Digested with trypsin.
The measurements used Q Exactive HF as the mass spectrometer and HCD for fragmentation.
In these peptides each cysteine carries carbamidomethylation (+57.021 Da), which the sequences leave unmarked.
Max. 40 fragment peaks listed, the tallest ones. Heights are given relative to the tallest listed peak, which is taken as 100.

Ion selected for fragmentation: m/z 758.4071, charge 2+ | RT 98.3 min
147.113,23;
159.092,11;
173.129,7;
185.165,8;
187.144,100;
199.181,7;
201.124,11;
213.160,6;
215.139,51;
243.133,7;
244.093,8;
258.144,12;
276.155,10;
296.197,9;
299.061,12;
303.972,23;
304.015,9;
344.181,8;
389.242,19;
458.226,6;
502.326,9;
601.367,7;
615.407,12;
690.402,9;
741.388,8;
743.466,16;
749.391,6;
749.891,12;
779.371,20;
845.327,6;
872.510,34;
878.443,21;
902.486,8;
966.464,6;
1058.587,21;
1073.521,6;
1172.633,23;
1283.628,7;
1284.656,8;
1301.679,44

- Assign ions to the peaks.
  187.144 -> a2 | 215.139 -> b2 | 1301.679 -> y10 | 872.510 -> y7 | 1172.633 -> y9 | 147.113 -> y1 | 1058.587 -> y8 | 389.242 -> y3 | 743.466 -> y6 | 615.407 -> y5 | 258.144 -> y2-H2O | 749.891 -> precursor-NH3(2+) | 159.092 -> imm W | 276.155 -> y2 | 502.326 -> y4 | 244.093 -> internal EN | 1284.656 -> y10-NH3 | 344.181 -> b3 | 243.133 -> internal LE | 458.226 -> b4

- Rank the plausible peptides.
  - TLENWEQLLLEK | 0.99

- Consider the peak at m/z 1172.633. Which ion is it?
  You are looking at y9 at m/z 1172.633, which corresponds to the last 9 residues (NWEQLLLEK), charge 1+.

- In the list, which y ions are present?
  y1, y2, y3, y4, y5, y6, y7, y8, y9 and y10.